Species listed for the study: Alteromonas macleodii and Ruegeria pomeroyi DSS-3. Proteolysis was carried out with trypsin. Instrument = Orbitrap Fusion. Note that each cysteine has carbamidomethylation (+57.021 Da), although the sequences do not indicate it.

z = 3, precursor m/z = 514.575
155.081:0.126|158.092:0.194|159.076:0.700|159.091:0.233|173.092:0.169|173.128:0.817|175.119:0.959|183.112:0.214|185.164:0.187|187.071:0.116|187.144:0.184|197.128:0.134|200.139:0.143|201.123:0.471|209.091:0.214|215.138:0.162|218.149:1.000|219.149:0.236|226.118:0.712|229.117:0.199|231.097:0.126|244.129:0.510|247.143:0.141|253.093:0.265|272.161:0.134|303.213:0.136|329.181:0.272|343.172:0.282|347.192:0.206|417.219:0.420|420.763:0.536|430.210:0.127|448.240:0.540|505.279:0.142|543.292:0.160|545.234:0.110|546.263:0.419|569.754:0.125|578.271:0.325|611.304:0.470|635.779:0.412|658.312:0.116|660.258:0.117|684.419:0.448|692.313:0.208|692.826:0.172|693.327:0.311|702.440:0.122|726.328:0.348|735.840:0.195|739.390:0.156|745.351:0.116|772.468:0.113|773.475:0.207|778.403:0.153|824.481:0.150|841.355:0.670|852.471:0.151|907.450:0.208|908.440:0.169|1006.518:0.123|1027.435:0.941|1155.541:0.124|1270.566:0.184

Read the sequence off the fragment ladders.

The precursor m/z of 514.575 at charge 3+ translates to a neutral mass of 1540.703 Da.

Series: y; read from: C-terminus; start: water plus a proton (19.018):
y2 218.149: +199.131 = possibly A + K (order not shown)
y3 347.192: +129.043 = E
y4 448.240: +101.048 = T
y5 611.304: +163.064 = Y
y6 726.328: +115.024 = D
y7 841.355: +115.027 = D
y8 1027.435: +186.080 = W
y9 1155.541: +128.106 = K
y10 1270.566: +115.025 = D
From the final y ion to the full peptide (MH+): 271.14 = possibly D + R (order not shown)

Starting from a proton (1.007), the b series reads from the N-terminus:
b2 159.076: +158.069 = possibly A + S, or G + T (order not shown)
b3 272.161: +113.085 = L/I

That gives [158.069]LDKWDDYTE[199.131]; these steps do not settle the rest. L stands for leucine or isoleucine, which have the same mass.

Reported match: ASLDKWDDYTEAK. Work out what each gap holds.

Gap 158.069 -> AS (158.069)
Gap 199.131 -> AK (199.132)
The whole peptide comes to 1540.705 Da, against 1540.703 measured.

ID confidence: 0.99
Fragment annotation: y2+ at 218.15, y8+ at 1027.44, b2+ at 159.08, y7+ at 841.36, y4+ at 448.24, internal DK at 244.13, y2-NH3+ at 201.12, y5+ at 611.30, y10++ at 635.78, y6+ at 726.33, y9++ at 578.27, y3-H2O+ at 329.18, W immonium at 159.09, y3+ at 347.19, internal LD at 229.12, y12++ at 735.84, y10+ at 1270.57, internal LDKW at 543.29, y2-H2O+ at 200.14, b3+ at 272.16, internal DKW at 430.21, internal TE at 231.10, y9-NH3++ at 569.75, y9+ at 1155.54, internal DKWD at 545.23